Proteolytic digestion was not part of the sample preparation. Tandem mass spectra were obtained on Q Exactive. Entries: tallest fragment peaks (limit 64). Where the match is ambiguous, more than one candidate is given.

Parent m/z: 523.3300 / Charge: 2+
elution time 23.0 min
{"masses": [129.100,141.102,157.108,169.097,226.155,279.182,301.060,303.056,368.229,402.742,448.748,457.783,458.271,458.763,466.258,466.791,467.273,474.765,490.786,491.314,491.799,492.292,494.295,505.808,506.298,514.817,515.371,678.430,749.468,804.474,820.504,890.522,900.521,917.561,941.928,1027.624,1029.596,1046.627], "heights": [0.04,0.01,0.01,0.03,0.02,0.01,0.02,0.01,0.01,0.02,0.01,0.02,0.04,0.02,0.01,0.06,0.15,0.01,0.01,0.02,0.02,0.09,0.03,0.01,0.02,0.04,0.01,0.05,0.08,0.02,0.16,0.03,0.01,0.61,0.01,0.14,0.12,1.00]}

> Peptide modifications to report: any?
No reportable modification.

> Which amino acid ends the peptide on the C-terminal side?
The residue is leucine or isoleucine (L/I).

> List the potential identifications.
KPAAYKVRL
Certainty: firm, 99%

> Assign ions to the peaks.
ion	m/z
y4	515.371
y5	678.430
y6	749.468
y7	820.504
y8	917.561
b2	226.155
b4	368.229
b8(2+)	457.783
b3-18	279.182
prec-17(2+)	514.817

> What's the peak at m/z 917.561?
m/z 917.561 is identified as y8, representing the last 8 residues (PAAYKVRL), charge 1+.

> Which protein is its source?
Protein capicua homolog (CIC, Q96RK0), residues 292 to 300.

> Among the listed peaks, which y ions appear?
y4, y5, y6, y7 and y8.